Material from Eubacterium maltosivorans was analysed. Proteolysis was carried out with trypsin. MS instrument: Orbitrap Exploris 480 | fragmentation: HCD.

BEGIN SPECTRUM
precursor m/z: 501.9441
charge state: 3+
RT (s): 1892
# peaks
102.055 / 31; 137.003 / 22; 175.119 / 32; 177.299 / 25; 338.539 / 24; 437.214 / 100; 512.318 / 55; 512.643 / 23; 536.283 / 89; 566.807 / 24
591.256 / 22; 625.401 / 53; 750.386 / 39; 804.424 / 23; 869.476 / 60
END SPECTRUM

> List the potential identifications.
KALAAGIEDVVFDR, probability 99%

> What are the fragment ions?
  102.055 E immonium
  175.119 y1
  437.214 y3
  512.318 b6
  536.283 y4
  625.401 b7
  750.386 y6
  869.476 b9

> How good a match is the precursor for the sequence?
The calculated m/z equals 501.9437; accordingly, the error equals +0.8 ppm.

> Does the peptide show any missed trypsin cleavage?
1 missed: after K1.

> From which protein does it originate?
Large ribosomal subunit protein uL18 (rplR, A0A4P9C8C1), residues 86 to 99.

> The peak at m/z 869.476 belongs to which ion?
mz=869.476; ion=b9; description=the first 9 residues (KALAAGIED), charge 1+